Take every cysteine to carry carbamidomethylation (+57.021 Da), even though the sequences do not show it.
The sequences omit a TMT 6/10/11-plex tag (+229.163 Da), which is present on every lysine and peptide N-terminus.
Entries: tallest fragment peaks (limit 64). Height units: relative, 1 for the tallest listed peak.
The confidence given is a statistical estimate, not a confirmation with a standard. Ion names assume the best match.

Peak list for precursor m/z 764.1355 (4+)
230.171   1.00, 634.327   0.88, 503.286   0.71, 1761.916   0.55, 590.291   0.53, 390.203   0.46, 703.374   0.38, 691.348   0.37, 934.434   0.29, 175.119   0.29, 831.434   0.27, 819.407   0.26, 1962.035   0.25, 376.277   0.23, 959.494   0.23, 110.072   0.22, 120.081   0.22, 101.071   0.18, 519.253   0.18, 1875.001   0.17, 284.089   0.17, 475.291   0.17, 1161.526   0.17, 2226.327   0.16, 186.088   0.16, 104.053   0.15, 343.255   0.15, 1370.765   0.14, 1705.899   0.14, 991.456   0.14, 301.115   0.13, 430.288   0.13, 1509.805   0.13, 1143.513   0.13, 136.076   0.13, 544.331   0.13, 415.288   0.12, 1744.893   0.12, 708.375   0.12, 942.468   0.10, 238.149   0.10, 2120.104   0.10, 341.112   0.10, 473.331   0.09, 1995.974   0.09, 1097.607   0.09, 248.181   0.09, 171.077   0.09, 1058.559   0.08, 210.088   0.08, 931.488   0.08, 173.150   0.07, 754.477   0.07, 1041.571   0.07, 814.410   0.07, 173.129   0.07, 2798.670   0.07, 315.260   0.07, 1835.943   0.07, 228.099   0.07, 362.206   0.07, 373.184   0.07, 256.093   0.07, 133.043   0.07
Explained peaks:
175.119  y1
519.253  y4
590.291  y5
703.374  y6
831.434  y7
959.494  y8
1058.559  y9
1761.916  y13
1875.001  y14
1962.035  y15
2120.104  y17
390.203  b1
503.286  b2
634.327  b3
691.348  b4
819.407  b5
934.434  b6
991.456  b7
1835.943  b13
1995.974  b14
373.184  y3-NH3
814.410  y7-NH3
942.468  y8-NH3
1744.893  y13-NH3
1161.526  b9-H2O
362.206  a1
475.291  a2
186.088  internal GQ
301.115  internal GQD
415.288  internal GK
544.331  internal GKE
101.071  imm Q
104.053  imm M
133.043  imm C(cam)
230.171  cleaved tag
Sequences that fit:
#1 CIMGQDGTSLGKECVQQLAENTR (confident, 99%)
Theoretical neutral mass: 3052.5146 Da
Precursor error: -0.5 ppm
Backbone bonds with an ion: 18 of 22
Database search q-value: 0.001
From protein: Serine palmitoyltransferase 2 (SPTLC2, O15270)
Protein positions: 425-447
Protein's organism: Homo sapiens
Precursor neutral mass: 3052.513 Da
Stretches of unproven order: G11-E13, E20-T22

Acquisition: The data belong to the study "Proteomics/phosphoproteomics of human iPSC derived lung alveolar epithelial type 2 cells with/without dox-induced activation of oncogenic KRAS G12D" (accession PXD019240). Material from Homo sapiens was analysed. Sample details: strain: iPSC line with NKX2-1 GFP and SFTPC tdTomato reporters; material: iPSC-derived alveolar epithelial type 2 cells; genotype: doxycycline-inducible KRAS G12D in AAVS1; extract: whole proteome; tmt mix: doxycycline vs vehicle. The digestion used trypsin. MS instrument: Q Exactive HF-X. Where isotope peaks gave a fragment's charge, it was converted to its singly charged m/z.